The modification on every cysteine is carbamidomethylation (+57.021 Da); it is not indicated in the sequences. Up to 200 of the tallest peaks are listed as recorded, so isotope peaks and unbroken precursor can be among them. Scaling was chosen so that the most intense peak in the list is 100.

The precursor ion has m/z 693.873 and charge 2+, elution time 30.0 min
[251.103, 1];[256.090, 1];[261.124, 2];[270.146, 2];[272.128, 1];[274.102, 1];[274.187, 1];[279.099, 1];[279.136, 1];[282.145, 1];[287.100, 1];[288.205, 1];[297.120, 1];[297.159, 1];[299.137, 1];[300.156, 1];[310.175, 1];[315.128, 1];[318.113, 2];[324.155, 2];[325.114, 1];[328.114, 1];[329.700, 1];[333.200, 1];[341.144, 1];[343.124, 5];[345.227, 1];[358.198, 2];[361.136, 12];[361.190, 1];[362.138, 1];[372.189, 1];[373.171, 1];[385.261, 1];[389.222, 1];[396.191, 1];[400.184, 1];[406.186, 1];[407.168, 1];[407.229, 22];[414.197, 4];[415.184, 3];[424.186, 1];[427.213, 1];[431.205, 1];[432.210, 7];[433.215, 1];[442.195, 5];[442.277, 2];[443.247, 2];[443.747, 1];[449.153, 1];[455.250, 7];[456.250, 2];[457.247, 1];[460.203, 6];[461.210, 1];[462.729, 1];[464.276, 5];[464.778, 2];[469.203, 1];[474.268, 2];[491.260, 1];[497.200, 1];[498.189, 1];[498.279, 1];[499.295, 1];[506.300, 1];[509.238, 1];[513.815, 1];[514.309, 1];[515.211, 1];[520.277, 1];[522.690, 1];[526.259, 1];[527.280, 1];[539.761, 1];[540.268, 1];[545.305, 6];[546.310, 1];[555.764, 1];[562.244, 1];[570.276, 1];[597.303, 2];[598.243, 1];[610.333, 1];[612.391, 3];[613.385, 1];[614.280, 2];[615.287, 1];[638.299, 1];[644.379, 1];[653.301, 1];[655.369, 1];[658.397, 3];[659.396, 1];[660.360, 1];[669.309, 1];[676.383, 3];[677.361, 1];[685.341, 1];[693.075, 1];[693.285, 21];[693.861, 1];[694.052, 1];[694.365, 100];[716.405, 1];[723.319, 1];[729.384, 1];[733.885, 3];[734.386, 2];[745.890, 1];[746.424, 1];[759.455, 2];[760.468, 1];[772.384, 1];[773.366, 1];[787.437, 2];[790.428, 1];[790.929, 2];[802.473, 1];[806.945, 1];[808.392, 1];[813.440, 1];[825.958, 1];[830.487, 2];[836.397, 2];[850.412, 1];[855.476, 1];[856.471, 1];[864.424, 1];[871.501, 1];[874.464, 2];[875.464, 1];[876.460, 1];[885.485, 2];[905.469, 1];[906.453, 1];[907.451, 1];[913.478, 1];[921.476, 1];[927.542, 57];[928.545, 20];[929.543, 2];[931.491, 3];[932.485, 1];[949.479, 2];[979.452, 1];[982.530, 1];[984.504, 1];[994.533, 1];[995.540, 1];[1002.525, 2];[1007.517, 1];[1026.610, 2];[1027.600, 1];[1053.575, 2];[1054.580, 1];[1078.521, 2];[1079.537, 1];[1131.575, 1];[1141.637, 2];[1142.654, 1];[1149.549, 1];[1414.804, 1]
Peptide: SGTDVPAFGLGPIR 0.99
Elemental formula: C62H99N17O19 | Calculated monoisotopic mass: 1385.7303 Da | Matched intensity: 32% | Backbone bonds with an ion: 8 of 13 | Observed mass: 1385.731 Da | Order taken from the database: S1-T3, F8-L10, I13-R14
Ions assigned:
274.102	internal-GTD
288.205	y2
343.124	b4-18
361.136	b4
362.138	b4 M+1
373.171	internal-GTDV
385.261	y3
432.210	a5
433.215	a5 M+1
442.195	b5-18
442.277	y4
460.203	b5
461.210	b5 M+1
464.276	y9^2+
464.778	y9^2+ M+1
759.455	y7
830.487	y8
927.542	y9
928.545	y9 M+1
929.543	y9 M+2
1026.610	y10
1141.637	y11

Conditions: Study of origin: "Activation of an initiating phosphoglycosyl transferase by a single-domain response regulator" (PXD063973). Sample from Myxococcus xanthus DK 1622. Recorded for this sample: strain: DK1622 background; material: cells. Cleaved with trypsin. The instrument in this experiment was Orbitrap Exploris 480; ions were fragmented by HCD.